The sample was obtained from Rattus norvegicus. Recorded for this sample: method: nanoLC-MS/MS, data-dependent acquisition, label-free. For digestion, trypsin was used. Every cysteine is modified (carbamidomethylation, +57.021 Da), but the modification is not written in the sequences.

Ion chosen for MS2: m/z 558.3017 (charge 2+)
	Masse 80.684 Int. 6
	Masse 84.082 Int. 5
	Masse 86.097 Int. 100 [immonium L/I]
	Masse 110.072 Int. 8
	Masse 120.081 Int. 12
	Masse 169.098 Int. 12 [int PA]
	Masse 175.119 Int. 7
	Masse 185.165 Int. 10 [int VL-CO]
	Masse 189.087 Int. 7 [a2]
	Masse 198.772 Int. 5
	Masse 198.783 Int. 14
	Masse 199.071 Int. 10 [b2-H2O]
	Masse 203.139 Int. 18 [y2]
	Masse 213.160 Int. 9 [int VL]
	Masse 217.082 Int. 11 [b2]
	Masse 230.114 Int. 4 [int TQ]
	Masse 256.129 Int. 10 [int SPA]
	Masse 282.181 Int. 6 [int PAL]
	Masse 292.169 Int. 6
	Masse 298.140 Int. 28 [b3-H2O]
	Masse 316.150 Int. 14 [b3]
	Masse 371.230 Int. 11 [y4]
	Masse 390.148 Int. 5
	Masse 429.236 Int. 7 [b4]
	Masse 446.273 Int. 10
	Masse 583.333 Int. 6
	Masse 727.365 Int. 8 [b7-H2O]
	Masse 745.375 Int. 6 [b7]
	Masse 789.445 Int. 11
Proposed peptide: DTVLTQSPALA
Estimated probability: 0.99
Other possibilities: none
Mods: none
Molecular formula: C48H82N12O18
Error: +1.7 ppm
Explained intensity: 74%
Bonds covered: 5 of 10
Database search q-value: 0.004
Termini: one end was not made by the enzyme
Residues the ladder does not order: D1-T2, T5-S7, P8-A9, L10-A11